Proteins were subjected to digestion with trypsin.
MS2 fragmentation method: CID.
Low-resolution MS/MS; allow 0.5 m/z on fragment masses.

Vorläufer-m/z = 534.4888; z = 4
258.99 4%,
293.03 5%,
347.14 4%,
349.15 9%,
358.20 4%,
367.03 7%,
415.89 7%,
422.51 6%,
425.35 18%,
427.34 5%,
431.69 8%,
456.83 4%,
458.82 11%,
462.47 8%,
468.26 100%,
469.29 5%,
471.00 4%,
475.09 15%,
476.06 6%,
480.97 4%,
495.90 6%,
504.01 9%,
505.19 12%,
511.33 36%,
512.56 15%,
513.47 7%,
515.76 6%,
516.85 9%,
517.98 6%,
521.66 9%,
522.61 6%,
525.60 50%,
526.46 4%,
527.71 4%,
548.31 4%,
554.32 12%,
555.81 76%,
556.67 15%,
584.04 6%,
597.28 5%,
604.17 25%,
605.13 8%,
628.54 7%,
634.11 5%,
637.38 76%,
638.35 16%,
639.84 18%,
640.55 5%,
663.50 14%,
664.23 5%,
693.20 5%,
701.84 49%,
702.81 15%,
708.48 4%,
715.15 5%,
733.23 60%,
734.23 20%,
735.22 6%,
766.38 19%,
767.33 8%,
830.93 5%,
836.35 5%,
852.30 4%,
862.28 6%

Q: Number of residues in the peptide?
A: 17 amino acid residues.

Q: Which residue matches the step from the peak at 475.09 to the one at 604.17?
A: The gap is 129.08, which matches glutamate (E), residue mass 129.04.

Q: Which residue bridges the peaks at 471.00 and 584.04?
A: They sit 113.04 apart, and that matches leucine or isoleucine (L/I) (residue mass 113.08).

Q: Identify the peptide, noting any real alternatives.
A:
1. HDCDLLREQYEEEQEAK (very high, 99%)

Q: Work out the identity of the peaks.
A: 468.26 (b11^3); 637.38 (b10^2); 555.81 (b9^2 or y13^3); 733.23 (y6); 701.84 (b11^2); 511.33 (b12^3); 604.17 (y5); 734.23 (y6 13C); 766.38 (b12^2); 425.35 (b10^3); 475.09 (y4); 554.32 (b13^3); 349.15 (b6^2); 431.69 (y7^2); 605.13 (y5 13C); 584.04 (b5); 862.28 (y7); 476.06 (y4 13C); 830.93 (b13^2); 471.00 (b4); 347.14 (y3)

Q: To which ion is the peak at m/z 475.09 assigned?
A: m/z 475.09 = y4; the last 4 residues (QEAK), charge 1+.

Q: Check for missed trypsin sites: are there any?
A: missed=1; after R7.

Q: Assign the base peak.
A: m/z 468.26 represents b11^3, namely the first 11 residues (HDCDLLREQYE), charge 3+.

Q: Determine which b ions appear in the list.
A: b4, b5, b6, b10, b11, b12 and b13.